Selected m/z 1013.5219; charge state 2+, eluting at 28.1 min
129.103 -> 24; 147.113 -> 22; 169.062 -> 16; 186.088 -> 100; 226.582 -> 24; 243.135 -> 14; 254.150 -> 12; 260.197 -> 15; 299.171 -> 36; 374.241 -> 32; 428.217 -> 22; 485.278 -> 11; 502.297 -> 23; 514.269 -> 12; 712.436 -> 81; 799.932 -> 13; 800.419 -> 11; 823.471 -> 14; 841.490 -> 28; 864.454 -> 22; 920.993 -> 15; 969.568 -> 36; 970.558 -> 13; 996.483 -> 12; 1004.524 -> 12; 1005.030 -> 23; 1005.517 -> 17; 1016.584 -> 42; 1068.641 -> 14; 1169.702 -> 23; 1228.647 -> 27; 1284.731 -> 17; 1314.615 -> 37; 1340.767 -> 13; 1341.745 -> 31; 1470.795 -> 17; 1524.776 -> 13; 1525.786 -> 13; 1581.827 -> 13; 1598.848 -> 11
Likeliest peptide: ANIEQEGN[Deamidated]TVKEPIQNIK
Chance of being right: 0.98
Calculated mass: 2025.0378 Da
Matched intensity: 80%
Cleavages seen: 15 of 17
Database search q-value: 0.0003
Protein match: Lipoxygenase 2, chloroplastic (LOX2, P38418)
Neutral mass: 2025.029 Da
Residues the ladder does not order: A1-N2, P13-I14
Peaks accounted for: 147.113 -> y1, 260.197 -> y2, 374.241 -> y3, 502.297 -> y4, 712.436 -> y6, 841.490 -> y7, 969.568 -> y8, 1068.641 -> y9, 1169.702 -> y10, 1284.731 -> y11, 1341.745 -> y12, 1470.795 -> y13, 1598.848 -> y14, 799.932 -> y14 2+, 864.454 -> y15 2+, 920.993 -> y16 2+, 186.088 -> b2, 299.171 -> b3, 428.217 -> b4, 1314.615 -> b12, 1524.776 -> b14, 129.103 -> y1-H2O, 485.278 -> y4-NH3, 823.471 -> y7-H2O, 1581.827 -> y14-NH3, 169.062 -> b2-NH3, 1004.524 -> parent-H2O 2+, 1005.030 -> parent-NH3 2+, 243.135 -> internal IE, 1525.786 -> b14 M+1

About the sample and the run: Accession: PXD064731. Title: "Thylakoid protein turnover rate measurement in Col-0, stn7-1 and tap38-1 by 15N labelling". Sample origin: Arabidopsis thaliana. Sample conditions: strain: Col-0; genotype: wild type; treatment: 15N metabolic labelling. The protease used was trypsin. Tandem mass spectra were obtained on Orbitrap Exploris 240 by means of HCD fragmentation.